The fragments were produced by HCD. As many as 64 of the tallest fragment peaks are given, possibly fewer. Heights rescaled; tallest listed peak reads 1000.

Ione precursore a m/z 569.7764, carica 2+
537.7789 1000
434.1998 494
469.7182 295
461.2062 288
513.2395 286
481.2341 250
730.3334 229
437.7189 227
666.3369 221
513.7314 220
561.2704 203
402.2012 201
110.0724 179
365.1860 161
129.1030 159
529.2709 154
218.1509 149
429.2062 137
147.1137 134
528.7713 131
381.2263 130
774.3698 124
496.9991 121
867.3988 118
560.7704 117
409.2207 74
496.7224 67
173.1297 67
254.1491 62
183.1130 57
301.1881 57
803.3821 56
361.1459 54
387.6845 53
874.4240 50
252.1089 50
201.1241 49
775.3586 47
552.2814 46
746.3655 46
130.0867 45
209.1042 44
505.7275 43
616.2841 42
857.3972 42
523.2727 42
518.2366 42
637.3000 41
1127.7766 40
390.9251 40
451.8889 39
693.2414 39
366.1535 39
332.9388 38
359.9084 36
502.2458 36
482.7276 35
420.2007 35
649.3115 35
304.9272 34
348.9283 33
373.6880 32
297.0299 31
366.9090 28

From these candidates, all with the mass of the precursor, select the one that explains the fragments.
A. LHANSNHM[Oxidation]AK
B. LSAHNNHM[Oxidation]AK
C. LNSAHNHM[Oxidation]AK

B - LSAHNNHM[Oxidation]AK. The b and y ion matches total 12 for A, 18 for B and 12 for C.

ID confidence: very strong, 99%
Explained peaks: 147.1137 (y1), 218.1509 (y2), 365.1860 (y3), 502.2458 (y4), 616.2841 (y5), 730.3334 (y6), 867.3988 (y7), 434.1998 (y7 2+), 469.7182 (y8 2+), 513.2395 (y9 2+), 201.1241 (b2), 409.2207 (b4), 523.2727 (b5), 637.3000 (b6), 774.3698 (b7), 387.6845 (b7 2+), 461.2062 (b8 2+), 496.7224 (b9 2+), 129.1030 (y1-H2O), 130.0867 (y1-NH3), 301.1881 (y3-CH4SO), 666.3369 (y6-CH4SO), 402.2012 (y7-CH4SO 2+), 437.7189 (y8-CH4SO 2+), 481.2341 (y9-CH4SO 2+), 183.1130 (b2-H2O), 254.1491 (b3-H2O), 173.1297 (a2), 381.2263 (a4), 537.7789 (precursor-CH4SO 2+), 560.7704 (precursor-H2O 2+), 561.2704 (precursor-NH3 2+), 209.1042 (internal AH), 252.1089 (internal HN), 366.1535 (internal HNN), 110.0724 (immonium H)